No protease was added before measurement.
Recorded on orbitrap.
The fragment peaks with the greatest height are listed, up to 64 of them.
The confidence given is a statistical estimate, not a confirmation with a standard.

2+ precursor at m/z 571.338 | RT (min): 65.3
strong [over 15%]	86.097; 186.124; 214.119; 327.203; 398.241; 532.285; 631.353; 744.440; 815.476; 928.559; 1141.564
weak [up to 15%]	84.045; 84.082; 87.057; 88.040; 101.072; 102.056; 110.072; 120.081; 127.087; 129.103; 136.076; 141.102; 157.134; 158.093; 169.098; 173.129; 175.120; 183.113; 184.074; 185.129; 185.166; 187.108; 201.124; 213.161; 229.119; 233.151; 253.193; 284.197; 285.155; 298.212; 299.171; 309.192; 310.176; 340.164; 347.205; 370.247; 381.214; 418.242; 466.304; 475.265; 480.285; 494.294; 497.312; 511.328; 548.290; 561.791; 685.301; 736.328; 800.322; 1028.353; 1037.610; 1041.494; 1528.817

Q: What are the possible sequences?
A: {"NVIALVGGATAR": "99%"}

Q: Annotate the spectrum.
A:
86.097	immonium L/I
87.057	a1
157.134	internal IA-28
158.093	y1-17
175.120	y1
185.129	internal IA
185.166	internal VI-28
186.124	a2
213.161	internal VI
214.119	b2
284.197	internal VIA
285.155	internal VGGA
298.212	internal IAL
309.192	b3-18
310.176	b3-17
327.203	b3
347.205	y3
370.247	a4
381.214	b4-17
398.241	b4
418.242	y4
475.265	y5
494.294	b5-17
511.328	b5
532.285	y6
631.353	y7
744.440	y8
815.476	y9
928.559	y10